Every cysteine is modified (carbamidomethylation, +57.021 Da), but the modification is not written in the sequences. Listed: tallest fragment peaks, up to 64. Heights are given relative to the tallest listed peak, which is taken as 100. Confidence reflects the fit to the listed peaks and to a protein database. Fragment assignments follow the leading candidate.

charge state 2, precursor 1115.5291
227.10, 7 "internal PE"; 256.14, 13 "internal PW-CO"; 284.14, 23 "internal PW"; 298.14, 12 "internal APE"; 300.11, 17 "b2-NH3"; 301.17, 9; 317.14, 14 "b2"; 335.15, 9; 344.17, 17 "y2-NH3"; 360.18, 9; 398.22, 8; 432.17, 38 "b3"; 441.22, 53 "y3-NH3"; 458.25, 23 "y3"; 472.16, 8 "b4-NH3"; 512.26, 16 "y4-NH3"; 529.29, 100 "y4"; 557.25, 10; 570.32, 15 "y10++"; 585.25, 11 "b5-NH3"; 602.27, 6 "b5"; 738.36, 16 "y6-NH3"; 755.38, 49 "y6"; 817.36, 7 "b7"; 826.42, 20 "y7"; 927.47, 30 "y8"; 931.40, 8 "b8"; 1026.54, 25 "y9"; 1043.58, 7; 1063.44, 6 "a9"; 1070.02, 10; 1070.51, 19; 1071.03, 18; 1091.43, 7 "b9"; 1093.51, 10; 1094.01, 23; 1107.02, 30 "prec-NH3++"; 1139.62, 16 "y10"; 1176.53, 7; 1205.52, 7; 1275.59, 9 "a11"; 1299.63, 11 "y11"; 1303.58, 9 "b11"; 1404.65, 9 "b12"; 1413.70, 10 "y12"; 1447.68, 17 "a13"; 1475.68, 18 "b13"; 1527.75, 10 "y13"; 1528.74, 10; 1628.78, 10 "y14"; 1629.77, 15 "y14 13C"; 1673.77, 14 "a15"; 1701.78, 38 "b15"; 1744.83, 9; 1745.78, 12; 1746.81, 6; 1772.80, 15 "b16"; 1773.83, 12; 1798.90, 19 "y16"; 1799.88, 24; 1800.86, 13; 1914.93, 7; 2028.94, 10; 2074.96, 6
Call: CRDGLTNNCIVTAPEAPWR (prob. 0.99)
PTMs: only the fixed ones; Explained intensity: 76%; Cleavages seen: 13 of 18; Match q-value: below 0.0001; Source protein: Flagellum targeting protein kharon1 (LMXM_36_5850, E9AU20); Location: 168-186; Protein's organism: Leishmania mexicana; Order taken from the database: C1-R2, G4-L5, P14-E15, P17-R19

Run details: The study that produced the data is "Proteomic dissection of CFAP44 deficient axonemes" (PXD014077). The specimen is from Leishmania mexicana MHOM/GT/2001/U1103. The study asks how loss of the axonemal protein CFAP44 changes the protein composition of the Leishmania mexicana flagellar axoneme. Flagellar skeletons were purified from CFAP44 knockout promastigotes and the parental Cas9 T7 line and compared by label-free quantitative proteomics. Conditions of this sample: strain: MHOM/GT/2001/U1103 Cas9 T7; material: flagellar skeletons (axonemes) of promastigotes; genotype: parental (Cas9 T7); extract: detergent- and salt-insoluble flagellar skeleton fraction. Proteins were cut into peptides with trypsin. The instrument was Q Exactive, and the fragmentation method was HCD.